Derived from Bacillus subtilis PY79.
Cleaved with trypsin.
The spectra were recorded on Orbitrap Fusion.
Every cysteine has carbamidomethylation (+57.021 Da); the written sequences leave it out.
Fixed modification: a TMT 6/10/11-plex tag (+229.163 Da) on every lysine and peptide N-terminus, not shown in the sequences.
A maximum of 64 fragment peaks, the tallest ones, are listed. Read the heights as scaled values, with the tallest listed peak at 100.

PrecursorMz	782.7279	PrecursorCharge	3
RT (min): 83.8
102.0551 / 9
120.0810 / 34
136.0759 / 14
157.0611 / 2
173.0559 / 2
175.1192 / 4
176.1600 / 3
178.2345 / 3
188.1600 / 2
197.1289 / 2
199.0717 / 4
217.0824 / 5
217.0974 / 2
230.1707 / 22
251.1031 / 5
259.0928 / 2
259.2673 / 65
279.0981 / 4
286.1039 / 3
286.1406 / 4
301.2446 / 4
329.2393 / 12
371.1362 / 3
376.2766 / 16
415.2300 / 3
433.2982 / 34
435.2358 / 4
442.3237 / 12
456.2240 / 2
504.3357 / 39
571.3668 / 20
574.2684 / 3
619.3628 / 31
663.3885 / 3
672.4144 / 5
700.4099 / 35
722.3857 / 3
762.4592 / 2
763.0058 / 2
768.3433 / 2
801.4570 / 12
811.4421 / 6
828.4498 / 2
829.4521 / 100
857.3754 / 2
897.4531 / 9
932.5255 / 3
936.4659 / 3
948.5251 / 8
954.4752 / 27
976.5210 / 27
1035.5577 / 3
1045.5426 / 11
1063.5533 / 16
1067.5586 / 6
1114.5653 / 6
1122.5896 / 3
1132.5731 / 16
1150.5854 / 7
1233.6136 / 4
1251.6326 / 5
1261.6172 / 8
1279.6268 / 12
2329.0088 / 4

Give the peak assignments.
376.2766 y1+, 433.2982 y2+, 504.3357 y3+, 619.3628 y4+, 897.4531 y6+, 954.4752 y7+, 1067.5586 y8+, 329.2393 b1+, 442.3237 b2+, 571.3668 b3+, 700.4099 b4+, 829.4521 b5+, 976.5210 b6+, 1063.5533 b7+, 1150.5854 b8+, 1279.6268 b9+, 936.4659 y7-H2O+, 811.4421 b5-H2O+, 1045.5426 b7-H2O+, 1132.5731 b8-H2O+, 1261.6172 b9-H2O+, 301.2446 a1+, 672.4144 a4+, 801.4570 a5+, 948.5251 a6+, 1035.5577 a7+, 1122.5896 a8+, 1251.6326 a9+, 173.0559 GD internal, 199.0717 SE-H2O internal, 217.0824 SE internal, 251.1031 DY-CO internal, 259.0928 EE internal, 279.0981 DY internal, 286.1406 LGD internal, 102.0551 E immonium, 120.0810 F immonium, 136.0759 Y immonium, 230.1707 whole tag

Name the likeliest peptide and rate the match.
#1 VLEEEFSSELGDYN(+0.98)AGK 99%

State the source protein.
Uncharacterized protein YkzE (ykzE, O31659), residues 21 to 37.

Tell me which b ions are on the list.
b1, b2, b3, b4, b5, b6, b7, b8 and b9.

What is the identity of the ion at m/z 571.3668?
m/z 571.3668 is due to b3+, that is, the first 3 residues (VLE), charge 1+.

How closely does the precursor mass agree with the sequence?
Calc. m/z 782.7300, error -2.6 ppm.